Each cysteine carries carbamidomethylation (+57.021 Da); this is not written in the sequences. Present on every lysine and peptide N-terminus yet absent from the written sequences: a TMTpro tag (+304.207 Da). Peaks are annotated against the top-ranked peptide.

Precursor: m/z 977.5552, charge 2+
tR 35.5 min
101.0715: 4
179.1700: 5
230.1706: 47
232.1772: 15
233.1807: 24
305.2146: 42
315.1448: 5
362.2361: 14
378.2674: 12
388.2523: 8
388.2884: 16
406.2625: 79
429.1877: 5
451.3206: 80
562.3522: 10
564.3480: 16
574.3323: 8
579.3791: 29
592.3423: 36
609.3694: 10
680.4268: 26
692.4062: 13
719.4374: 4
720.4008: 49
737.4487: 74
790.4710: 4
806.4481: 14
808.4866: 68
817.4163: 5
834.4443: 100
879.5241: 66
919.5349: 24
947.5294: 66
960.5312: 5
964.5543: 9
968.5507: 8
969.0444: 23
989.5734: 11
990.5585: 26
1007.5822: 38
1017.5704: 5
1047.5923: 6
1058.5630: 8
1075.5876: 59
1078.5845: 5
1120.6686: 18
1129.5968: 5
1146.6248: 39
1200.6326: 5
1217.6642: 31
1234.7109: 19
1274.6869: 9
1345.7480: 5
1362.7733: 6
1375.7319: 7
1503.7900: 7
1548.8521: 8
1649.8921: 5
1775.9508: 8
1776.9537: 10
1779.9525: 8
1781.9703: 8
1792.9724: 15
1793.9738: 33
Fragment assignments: 451.3206 y1 +K | 579.3791 y2 +Q | 680.4268 y3 +T | 737.4487 y4 +G | 808.4866 y5 +A | 879.5241 y6 +A | 1007.5822 y7 +Q | 1120.6686 y8 +I | 1234.7109 y9 +N | 1362.7733 y10 +Q | 1548.8521 y11 +W | 406.2625 b1 +T | 592.3423 b2 +W | 720.4008 b3 +Q | 834.4443 b4 +N | 947.5294 b5 +I | 1075.5876 b6 +Q | 1146.6248 b7 +A | 1217.6642 b8 +A | 1274.6869 b9 +G | 1375.7319 b10 +T | 1503.7900 b11 +Q | 562.3522 y2-NH3 | 719.4374 y4-H2O | 790.4710 y5-H2O | 989.5734 y7-H2O | 990.5585 y7-NH3 | 1345.7480 y10-NH3 | 574.3323 b2-H2O | 817.4163 b4-NH3 | 1058.5630 b6-NH3 | 1129.5968 b7-NH3 | 1200.6326 b8-NH3 | 378.2674 a1 | 564.3480 a2 | 692.4062 a3 | 806.4481 a4 | 919.5349 a5 | 1047.5923 a6 | 968.5507 p-H2O^2+ | 969.0444 p-NH3^2+ | 315.1448 WQ internal | 429.1877 WQN internal | 101.0715 immonium Q | 305.2146 intact tag
Candidate: TWQNIQAAGTQK, very high, 99%
Modified residues: only the fixed ones | Molecular formula: C74[13C]14H142N20[15N]4O25 | Calculated mass: 1953.0929 Da | Precursor error: +1.5 ppm | Cleavages seen: 11 of 11 | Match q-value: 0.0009 | From protein: Deoxyguanosine kinase, mitochondrial (DGUOK, Q16854) | Protein positions: 74-85 | Taxon: Homo sapiens | Cleavage: one end was not made by the enzyme | Residues the ladder does not order: none

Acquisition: This one is from Homo sapiens. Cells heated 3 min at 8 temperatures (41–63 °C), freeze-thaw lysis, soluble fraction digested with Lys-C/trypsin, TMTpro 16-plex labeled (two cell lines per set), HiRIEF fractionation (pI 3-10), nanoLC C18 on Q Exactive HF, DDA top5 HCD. Sample conditions: material: cells; health: childhood B cell precursor acute lymphoblastic leukemia; extract: soluble protein after heat treatment; fraction: 56. Peptides were generated by digestion with trypsin. The instrument was Q Exactive HF, and the fragmentation method was HCD.